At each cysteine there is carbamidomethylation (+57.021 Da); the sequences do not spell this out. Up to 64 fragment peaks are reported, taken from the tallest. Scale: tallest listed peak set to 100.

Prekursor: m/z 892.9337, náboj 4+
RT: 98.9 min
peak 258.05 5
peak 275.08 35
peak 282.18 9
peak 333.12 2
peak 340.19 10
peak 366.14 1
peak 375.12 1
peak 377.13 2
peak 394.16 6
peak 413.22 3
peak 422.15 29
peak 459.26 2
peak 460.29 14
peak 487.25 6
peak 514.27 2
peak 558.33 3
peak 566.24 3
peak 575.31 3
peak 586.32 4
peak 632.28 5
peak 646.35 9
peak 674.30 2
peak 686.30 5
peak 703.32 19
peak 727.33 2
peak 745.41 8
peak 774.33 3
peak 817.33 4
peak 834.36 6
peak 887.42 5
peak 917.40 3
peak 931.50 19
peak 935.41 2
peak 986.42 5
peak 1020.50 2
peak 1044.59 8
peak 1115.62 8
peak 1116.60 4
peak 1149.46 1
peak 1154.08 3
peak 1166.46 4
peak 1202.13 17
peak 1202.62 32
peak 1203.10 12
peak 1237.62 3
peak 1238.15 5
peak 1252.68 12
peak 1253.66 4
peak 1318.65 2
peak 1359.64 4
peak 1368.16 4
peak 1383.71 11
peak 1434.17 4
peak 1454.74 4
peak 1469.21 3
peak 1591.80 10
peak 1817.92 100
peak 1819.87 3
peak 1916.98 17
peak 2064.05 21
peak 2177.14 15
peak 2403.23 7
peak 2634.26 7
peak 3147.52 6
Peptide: CNFPIAMTCAPELFVPEHAMHALWVADTALR
Est. probability: 99%
Modifications: only the fixed ones; Molecular formula: C160H242N42O43S4; Monoisotopic mass: 3567.6924 Da; Mass error: +3.7 ppm; Bond coverage: 23 of 30; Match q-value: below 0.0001; From protein: Glycogen debranching enzyme (SMACR_01428, A0A8S8ZXT7); Position in protein: 1394-1424; Taxon: Sordaria macrospora; Precursor neutral mass: 3567.706 Da; Order taken from the database: C1-N2, P4-I5, P11-E12, P16-E17, T28-R31
Assigned peaks:
258.05 b2-NH3
275.08 b2
282.18 PIA internal
333.12 TCA internal
340.19 PEL internal
394.16 a3
413.22 PIAM internal
422.15 b3
460.29 y4
487.25 PELF internal
514.27 PIAMT internal
566.24 PEHAM internal
575.31 y5
586.32 PELFV internal
632.28 b5
646.35 y6
674.30 PIAMTC internal
686.30 b6-NH3
703.32 b6
745.41 y7
817.33 b7-NH3
834.36 b7
917.40 b8-H2O
931.50 y8
935.41 b8
1044.59 y9
1115.62 y10
1149.46 b10-NH3
1166.46 b10
1202.13 y21^2
1237.62 y22^2
1252.68 y11
1359.64 y24-NH3^2
1368.16 y24^2
1383.71 y12
1454.74 y13
1469.21 y26^2
1591.80 y14
1817.92 y16
1916.98 y17
2064.05 y18
2177.14 y19
2403.23 y21
2634.26 y23
3147.52 y28

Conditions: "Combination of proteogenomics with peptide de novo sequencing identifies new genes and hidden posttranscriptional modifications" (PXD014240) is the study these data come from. Origin (species): Sordaria macrospora. Recorded for this sample: strain: R19027 (wild type); genotype: wild type; genome: PRJNA391581; material: mycelium; time: 7 days; medium: BMM liquid medium; method: trypsin digestion, pH 8. Cleaved with trypsin.